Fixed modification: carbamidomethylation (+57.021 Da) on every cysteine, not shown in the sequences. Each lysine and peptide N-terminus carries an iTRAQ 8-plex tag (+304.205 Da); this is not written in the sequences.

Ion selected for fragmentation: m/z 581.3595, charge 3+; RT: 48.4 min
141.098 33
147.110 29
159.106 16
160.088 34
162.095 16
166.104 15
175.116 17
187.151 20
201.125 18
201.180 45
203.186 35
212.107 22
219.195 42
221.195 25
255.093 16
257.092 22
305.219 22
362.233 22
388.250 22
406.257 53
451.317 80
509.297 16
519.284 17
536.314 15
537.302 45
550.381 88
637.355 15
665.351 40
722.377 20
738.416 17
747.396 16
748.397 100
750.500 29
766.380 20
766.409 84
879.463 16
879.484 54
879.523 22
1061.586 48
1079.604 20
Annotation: 451.317 [y1 +K], 550.381 [y2 +V], 750.500 [y4 +SL], 406.257 [b1 +T], 537.302 [b2 +M], 665.351 [b3 +Q], 766.409 [b4 +T], 879.484 [b5 +L], 1079.604 [b7 +LS], 519.284 [b2-H2O], 748.397 [b4-H2O], 1061.586 [b7-H2O], 509.297 [a2], 637.355 [a3], 201.125 [internal-LS]
Proposed sequence: TMQTLLSLVK [0.99]
Formula: C64[13C]14H140N18[15N]2O21S | Calculated monoisotopic mass: 1741.0633 Da | Explained intensity: 55% | From protein: Hypoxanthine-guanine phosphoribosyltransferase (Hprt1, P00493) | Protein's organism: Mus musculus

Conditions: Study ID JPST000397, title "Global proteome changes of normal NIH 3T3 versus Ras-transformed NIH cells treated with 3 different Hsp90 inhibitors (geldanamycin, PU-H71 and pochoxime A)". Sample from Mus musculus. Sample details: material: cultured fibroblast cells; time: 24 h treatment; medium: DMEM with 10% fetal bovine serum; mixed in run: normal NIH-3T3 and Ras-transformed NIH-3T3 cells treated with vehicle (DMSO), geldanamycin, PU-H71 or pochoxime A. Digestion protease: trypsin. The instrument used was TripleTOF 5600.